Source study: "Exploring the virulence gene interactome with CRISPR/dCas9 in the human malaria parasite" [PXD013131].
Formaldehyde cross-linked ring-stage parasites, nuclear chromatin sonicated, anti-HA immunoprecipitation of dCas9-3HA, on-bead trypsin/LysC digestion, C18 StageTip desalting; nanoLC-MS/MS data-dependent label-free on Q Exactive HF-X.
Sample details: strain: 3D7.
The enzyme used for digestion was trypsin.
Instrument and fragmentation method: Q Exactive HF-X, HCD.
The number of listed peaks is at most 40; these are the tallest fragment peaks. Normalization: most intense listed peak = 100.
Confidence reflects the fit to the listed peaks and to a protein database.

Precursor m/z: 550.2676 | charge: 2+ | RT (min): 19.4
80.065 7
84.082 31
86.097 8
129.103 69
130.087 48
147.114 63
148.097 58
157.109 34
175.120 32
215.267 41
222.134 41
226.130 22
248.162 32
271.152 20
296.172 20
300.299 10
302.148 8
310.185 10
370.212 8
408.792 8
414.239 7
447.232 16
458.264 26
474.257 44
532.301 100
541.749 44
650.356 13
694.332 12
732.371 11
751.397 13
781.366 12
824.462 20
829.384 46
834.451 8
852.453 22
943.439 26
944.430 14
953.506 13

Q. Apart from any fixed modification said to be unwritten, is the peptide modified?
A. No, none to report.

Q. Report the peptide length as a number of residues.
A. Peptide length = 9 residues.

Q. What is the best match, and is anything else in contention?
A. RNPYYSSGR - high

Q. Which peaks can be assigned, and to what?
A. y7 = 829.384, precursor-NH3 2+ = 541.749, y1-H2O = 157.109, y1 = 175.120, y8 = 943.439, b2 = 271.152, b6 = 781.366, b5 = 694.332, y3-NH3 = 302.148

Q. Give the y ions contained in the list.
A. y1, y7 and y8.

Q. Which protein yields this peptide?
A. RNA helicase (PF3D7_1445900, Q8IL13), residues 503 to 511.